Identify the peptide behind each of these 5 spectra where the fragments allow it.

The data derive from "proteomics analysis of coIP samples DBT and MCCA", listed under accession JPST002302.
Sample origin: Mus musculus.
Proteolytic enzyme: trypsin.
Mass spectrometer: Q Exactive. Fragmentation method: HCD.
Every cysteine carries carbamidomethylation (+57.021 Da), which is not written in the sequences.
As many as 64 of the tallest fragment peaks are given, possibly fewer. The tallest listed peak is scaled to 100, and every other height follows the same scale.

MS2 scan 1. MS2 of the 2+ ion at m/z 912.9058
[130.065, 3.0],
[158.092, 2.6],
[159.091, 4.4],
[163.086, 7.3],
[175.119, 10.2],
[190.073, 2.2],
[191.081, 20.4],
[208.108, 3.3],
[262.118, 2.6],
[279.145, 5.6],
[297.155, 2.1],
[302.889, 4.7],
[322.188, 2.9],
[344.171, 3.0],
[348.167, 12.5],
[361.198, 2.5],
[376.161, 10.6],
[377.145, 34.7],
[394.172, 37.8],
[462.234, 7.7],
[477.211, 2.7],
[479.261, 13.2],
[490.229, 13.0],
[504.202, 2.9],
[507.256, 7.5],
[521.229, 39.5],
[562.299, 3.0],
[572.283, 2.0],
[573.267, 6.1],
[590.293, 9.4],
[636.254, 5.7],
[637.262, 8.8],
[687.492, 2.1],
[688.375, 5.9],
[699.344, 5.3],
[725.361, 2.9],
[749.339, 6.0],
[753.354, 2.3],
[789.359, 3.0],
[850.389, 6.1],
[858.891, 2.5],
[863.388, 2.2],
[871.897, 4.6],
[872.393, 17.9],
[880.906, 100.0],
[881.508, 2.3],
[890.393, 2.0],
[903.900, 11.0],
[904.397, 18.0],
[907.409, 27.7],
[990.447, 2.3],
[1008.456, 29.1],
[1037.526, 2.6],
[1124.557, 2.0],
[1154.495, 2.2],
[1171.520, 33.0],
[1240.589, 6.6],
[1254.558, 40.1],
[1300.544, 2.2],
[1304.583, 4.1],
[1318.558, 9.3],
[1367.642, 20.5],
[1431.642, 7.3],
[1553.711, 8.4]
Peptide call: none found
Observed mass: 1823.797 Da

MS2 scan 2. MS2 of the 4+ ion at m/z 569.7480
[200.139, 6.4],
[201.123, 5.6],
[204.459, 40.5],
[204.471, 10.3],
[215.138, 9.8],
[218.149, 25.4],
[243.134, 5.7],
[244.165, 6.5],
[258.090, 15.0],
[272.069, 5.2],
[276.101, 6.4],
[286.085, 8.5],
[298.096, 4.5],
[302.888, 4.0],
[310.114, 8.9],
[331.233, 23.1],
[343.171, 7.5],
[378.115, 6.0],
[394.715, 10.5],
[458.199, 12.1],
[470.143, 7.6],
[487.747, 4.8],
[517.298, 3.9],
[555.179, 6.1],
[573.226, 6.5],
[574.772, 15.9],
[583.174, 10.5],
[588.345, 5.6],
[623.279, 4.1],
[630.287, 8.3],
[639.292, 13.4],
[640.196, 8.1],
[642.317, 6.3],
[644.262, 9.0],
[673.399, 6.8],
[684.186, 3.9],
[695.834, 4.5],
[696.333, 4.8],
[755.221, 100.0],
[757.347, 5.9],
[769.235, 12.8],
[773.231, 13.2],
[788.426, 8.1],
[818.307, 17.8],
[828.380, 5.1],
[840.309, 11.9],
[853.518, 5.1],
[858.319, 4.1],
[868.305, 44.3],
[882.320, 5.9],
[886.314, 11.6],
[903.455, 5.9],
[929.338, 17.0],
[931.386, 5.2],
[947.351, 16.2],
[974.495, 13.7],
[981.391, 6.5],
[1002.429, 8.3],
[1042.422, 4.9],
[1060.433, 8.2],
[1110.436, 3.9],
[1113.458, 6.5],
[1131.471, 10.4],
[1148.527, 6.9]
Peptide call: E(+14.02)CCHGDLLECADDRAELAK (prob. 0.35); none of these (prob. 0.65)
Observed mass: 2274.963 Da
Assignments: y(2)-H2O at 200.14 | y(2)-NH3 at 201.12 | int(LE-CO) at 215.14 | y(2) at 218.15 | int(LE) at 243.13 | a(2) at 276.10 | b(2)-H2O at 286.09 | int(CH) at 298.10 | int(HGD) at 310.11 | y(3) at 331.23 | int(DRA) at 343.17 | b(6)-H2O(2+) at 378.12 | int(ADDR) at 458.20 | int(CHGD) at 470.14 | y(10)(2+) at 574.77 | b(4)-H2O at 583.17 | y(11)-H2O(2+) at 630.29 | y(11)(2+) at 639.29 | b(5)-H2O at 640.20 | y(12)(2+) at 695.83 | y(12)(2+) iso1 at 696.33 | b(6)-H2O at 755.22 | b(6) at 773.23 | a(7) at 858.32 | b(7)-H2O at 868.31 | b(7) at 886.31 | b(8)-H2O at 981.39 | b(9)-H2O at 1110.44 | y(10) at 1148.53

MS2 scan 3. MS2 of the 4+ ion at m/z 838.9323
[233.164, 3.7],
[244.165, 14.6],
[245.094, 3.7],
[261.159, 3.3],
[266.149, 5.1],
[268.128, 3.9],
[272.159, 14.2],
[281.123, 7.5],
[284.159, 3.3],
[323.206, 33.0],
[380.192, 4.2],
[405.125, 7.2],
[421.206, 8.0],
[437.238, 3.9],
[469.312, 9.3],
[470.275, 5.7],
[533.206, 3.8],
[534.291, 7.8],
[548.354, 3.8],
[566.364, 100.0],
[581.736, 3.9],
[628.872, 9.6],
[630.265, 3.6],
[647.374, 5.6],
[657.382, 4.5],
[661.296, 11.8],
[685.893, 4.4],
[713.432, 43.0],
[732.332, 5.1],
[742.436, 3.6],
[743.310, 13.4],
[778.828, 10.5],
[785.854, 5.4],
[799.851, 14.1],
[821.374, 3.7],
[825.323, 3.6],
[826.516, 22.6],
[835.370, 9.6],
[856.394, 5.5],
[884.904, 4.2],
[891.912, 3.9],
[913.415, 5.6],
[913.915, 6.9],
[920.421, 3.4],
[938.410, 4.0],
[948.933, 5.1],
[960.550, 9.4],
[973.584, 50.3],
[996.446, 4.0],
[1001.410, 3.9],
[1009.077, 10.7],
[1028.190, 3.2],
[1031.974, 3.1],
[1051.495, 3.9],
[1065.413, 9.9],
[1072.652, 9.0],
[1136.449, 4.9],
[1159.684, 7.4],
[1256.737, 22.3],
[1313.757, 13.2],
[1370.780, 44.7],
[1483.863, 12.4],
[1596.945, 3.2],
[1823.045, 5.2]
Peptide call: VESKYGPPCPSCPAPELLGGPSVFLFPPKPK (prob. 0.40); none of these (prob. 0.60)
Observed mass: 3351.700 Da
Assignments: int(FL-CO) at 233.16 | y(2) at 244.17 | int(FL) at 261.16 | int(PAP) at 266.15 | int(PSV) at 284.16 | int(PPK) at 323.21 | b(8)-NH3(2+) at 421.21 | y(4) at 469.31 | int(FPPK) at 470.28 | y(5) at 566.36 | y(11)(2+) at 628.87 | y(12)(2+) at 657.38 | y(13)(2+) at 685.89 | y(6) at 713.43 | y(14)(2+) at 742.44 | y(7) at 826.52 | y(8) at 973.58 | y(9) at 1072.65 | y(10) at 1159.68 | y(11) at 1256.74 | y(12) at 1313.76 | y(13) at 1370.78 | y(14) at 1483.86 | y(15) at 1596.95 | y(17) at 1823.05

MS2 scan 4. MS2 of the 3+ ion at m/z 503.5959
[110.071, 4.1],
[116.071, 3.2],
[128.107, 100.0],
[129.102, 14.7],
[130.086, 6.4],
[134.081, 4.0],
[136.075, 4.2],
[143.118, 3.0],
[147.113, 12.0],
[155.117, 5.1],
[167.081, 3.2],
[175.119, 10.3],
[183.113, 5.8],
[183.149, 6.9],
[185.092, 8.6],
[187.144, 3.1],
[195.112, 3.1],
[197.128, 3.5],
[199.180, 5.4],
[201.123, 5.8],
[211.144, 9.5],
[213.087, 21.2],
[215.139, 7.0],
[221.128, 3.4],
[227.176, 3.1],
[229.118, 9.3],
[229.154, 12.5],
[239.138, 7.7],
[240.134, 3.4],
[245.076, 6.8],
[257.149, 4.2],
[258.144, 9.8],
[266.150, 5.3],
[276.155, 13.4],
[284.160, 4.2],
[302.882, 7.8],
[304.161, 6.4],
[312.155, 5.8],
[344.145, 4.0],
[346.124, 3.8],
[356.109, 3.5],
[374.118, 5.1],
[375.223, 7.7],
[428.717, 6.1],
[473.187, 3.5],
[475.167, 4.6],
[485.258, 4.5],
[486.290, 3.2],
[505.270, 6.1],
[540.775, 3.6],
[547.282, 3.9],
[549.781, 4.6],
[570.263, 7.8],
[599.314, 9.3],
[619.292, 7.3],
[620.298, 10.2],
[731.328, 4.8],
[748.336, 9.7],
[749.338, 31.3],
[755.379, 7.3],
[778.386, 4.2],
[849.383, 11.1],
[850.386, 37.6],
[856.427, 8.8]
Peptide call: (+26.02)-EGVVEITGKHEER (prob. 0.85); none of these (prob. 0.15)
Mass error: +1.9 ppm | Bonds covered: 9 of 12 | Protein match: Heat shock protein beta-1 (Hspb1, P14602) | Protein positions: 119-131 | Observed mass: 1507.766 Da | Stretches of unproven order: E1-G2, G8-K9, H10-E11
Assignments: Imm-H at 110.07 | y(1) at 175.12 | a(2) at 185.09 | b(2) at 213.09 | a(3) at 284.16 | y(2) at 304.16 | b(3) at 312.16 | y(7)(2+) at 428.72 | y(8)(2+) at 485.26 | y(9)-H2O(2+) at 540.78 | y(9)(2+) at 549.78 | y(4) at 570.26 | y(10)(2+) at 599.31 | y(6) at 755.38 | y(7) at 856.43

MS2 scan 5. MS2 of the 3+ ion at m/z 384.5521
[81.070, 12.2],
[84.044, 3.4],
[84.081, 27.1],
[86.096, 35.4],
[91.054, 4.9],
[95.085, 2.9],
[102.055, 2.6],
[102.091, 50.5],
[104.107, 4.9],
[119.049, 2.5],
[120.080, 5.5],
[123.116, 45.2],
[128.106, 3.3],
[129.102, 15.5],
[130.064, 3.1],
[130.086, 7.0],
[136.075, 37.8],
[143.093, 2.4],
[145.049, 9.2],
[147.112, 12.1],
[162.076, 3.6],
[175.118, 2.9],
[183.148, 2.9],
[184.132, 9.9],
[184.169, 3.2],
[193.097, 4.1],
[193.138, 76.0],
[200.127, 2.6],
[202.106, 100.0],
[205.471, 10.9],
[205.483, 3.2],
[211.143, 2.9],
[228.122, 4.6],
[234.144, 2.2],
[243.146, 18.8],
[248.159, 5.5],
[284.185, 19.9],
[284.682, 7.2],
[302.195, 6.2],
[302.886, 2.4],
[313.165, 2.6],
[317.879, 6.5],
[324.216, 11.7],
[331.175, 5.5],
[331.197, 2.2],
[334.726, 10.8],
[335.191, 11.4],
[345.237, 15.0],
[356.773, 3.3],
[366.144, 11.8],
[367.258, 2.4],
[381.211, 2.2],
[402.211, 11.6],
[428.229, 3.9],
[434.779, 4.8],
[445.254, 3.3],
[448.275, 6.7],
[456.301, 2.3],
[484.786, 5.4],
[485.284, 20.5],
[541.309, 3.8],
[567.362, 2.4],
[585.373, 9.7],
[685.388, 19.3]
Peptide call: KW(+15.99)PLYLSTK (prob. 0.75); none of these (prob. 0.25)
Observed mass: 1150.634 Da
Assignments: Imm-K-NH3 at 84.08 | Imm-L/I at 86.10 | y(1)-H2O at 129.10 | y(1)-NH3 at 130.09 | Imm-Y at 136.08 | y(1) at 147.11 | y(2) at 248.16 | b(2)-H2O at 313.17 | b(2) at 331.18 | y(3) at 335.19 | b(3) at 428.23 | y(4) at 448.28 | b(4) at 541.31